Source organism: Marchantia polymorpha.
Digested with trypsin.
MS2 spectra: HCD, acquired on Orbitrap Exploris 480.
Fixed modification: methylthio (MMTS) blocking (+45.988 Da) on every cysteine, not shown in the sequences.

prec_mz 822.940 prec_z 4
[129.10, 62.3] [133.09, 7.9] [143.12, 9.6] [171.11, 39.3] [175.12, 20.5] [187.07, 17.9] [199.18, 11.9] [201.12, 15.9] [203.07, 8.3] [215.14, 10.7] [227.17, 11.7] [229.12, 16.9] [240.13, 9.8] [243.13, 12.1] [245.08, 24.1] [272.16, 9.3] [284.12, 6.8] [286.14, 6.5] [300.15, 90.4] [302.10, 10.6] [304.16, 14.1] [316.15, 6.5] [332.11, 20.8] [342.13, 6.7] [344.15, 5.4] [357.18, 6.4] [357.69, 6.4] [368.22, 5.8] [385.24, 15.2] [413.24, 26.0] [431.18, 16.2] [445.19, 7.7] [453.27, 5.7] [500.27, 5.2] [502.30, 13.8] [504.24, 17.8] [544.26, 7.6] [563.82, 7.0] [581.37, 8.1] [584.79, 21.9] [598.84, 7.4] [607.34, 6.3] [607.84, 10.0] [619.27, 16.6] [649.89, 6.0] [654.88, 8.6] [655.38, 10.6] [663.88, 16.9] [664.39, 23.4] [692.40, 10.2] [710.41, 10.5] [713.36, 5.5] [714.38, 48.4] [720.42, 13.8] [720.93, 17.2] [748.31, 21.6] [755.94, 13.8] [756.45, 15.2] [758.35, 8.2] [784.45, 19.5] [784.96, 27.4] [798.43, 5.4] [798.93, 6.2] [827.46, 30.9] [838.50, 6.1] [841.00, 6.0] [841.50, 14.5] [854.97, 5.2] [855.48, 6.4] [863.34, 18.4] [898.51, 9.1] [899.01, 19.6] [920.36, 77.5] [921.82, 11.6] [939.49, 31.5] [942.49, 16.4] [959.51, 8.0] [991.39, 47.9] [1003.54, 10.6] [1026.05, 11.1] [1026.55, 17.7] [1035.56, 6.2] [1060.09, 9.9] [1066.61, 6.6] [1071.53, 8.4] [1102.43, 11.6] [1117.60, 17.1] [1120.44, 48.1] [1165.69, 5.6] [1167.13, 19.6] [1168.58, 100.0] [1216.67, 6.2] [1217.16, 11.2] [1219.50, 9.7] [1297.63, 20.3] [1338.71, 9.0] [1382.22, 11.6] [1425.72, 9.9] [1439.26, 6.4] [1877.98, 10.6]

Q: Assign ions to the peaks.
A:
* 1168.58 = y10
* 300.15 = b3
* 714.38 = y6
* 171.11 = b2
* 939.49 = y16^2
* 827.46 = y7
* 413.24 = b4
* 584.79 = y10^2
* 332.11 = internal-SDE
* 175.12 = y1
* 1297.63 = y11
* 1167.13 = y20^2
* 1117.60 = y19^2
* 942.49 = y8
* 431.18 = internal-SDEV
* 385.24 = a4
* 502.30 = y4
* 921.82 = y24^3
* 1382.22 = y24^2
* 1217.16 = y21^2 13C
* 1877.98 = y16
* 1003.54 = y17^2
* 710.41 = internal-PILEKE
* 1425.72 = y12
* 1060.09 = y18^2
* 143.12 = a2
* 272.16 = a3
* 1338.71 = y23^2
* 1071.53 = y9
* 581.37 = internal-PILEK
* 959.51 = y25^3
* 445.19 = internal-LSDE
* 342.13 = internal-PED
* 316.15 = internal-LSD
* 357.69 = y6^2
* 1216.67 = y21^2
* 453.27 = internal-PILE
* 713.36 = y12^2
* 344.15 = internal-DEV
* 500.27 = internal-LEKE

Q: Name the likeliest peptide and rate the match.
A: IGELLSDEVVDLKPILEKEPEDLPDEVVR
Chance of being right: 0.99
Lower-ranked matches: -
Looks chimeric with: KATSTKPADLLSLLAGLDEGSVEAGDEDAEER (4+), giving y2 304.16, y4 504.24, y5 619.27, y6 748.31, y7 863.34, y8 920.36, y9 991.39, y10 1120.44, y11 1219.50